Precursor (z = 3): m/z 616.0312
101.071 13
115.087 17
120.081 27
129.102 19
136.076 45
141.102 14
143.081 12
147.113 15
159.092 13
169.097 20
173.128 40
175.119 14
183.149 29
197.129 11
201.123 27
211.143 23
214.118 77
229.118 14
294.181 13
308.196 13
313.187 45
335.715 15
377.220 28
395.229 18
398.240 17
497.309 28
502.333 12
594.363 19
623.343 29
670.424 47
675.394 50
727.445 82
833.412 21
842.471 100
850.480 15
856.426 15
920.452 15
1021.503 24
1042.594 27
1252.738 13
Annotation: AP-CO internal (141.10) | AP internal (169.10) | LS-CO internal (173.13) | y1 (175.12) | PL-CO internal (183.15) | LS internal (201.12) | PL internal (211.14) | b2 (214.12) | ID internal (229.12) | PPL internal (308.20) | b3 (313.19) | y6^2 (335.72) | PPLS internal (395.23) | NVIA internal (398.24) | b5 (497.31) | y4 (502.33) | b6 (594.36) | PPLSID internal (623.34) | y6 (670.42) | y13^2 (675.39) | y7 (727.45) | y8 (842.47) | y10 (1042.59)
Match: VNVIAPPLSIDGPALTIR
How sure: 0.99
Chemical formula: C84H144N22O24
Calculated mass: 1845.0724 Da
Cleavages seen: 10 of 17
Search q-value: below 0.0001
Order taken from the database: V1-N2, I4-A5, P7-L8, S9-I10, P13-A14, L15-I17

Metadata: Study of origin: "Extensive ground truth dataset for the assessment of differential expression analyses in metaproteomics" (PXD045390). The digest was prepared with trypsin. Data were collected with HCD fragmentation on Orbitrap Exploris 480.